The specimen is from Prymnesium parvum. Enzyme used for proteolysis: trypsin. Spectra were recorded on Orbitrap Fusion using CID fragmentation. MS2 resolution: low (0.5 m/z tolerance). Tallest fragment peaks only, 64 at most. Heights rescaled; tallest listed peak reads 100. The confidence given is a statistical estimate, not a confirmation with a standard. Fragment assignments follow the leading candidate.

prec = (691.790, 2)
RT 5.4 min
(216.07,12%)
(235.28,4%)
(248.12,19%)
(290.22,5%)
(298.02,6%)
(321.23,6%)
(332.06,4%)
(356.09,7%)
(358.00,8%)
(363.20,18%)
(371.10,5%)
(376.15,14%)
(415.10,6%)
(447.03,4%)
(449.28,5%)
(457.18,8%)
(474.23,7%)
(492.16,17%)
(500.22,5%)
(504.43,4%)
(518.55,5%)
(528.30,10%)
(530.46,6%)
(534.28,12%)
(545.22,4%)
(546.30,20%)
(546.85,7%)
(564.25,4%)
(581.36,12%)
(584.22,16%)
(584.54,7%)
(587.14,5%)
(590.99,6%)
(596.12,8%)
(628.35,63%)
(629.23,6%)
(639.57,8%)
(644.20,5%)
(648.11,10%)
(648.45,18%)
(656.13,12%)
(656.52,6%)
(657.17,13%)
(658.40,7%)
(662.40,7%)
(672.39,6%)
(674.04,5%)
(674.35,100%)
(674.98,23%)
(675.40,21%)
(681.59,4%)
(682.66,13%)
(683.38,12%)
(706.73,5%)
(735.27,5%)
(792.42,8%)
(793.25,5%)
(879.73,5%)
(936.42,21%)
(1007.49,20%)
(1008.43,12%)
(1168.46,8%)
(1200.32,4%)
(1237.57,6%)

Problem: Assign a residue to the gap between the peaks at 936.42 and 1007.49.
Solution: Observed difference: 71.07. Matching residue: alanine (A). Residue mass: 71.04.

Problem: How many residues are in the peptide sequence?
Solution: Residue count: 13.

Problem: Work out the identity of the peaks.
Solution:
m/z 534.28: y4
m/z 792.42: y7 +GSN
m/z 936.42: y9 +GS
m/z 1007.49: y10 +A
m/z 584.22: y11++ +C(+57.02)
m/z 216.07: b2 +SQ
m/z 376.15: b3 +C(+57.02)
m/z 447.03: b4 +A
m/z 358.00: b3-H2O
m/z 648.11: b7 or y12++
m/z 682.66: precursor-H2O++
m/z 793.25: y7 M+1
m/z 1008.43: y10 M+1

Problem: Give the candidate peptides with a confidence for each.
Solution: SQC(+57.02)AGSGSNC(+57.02)QVK (near certain)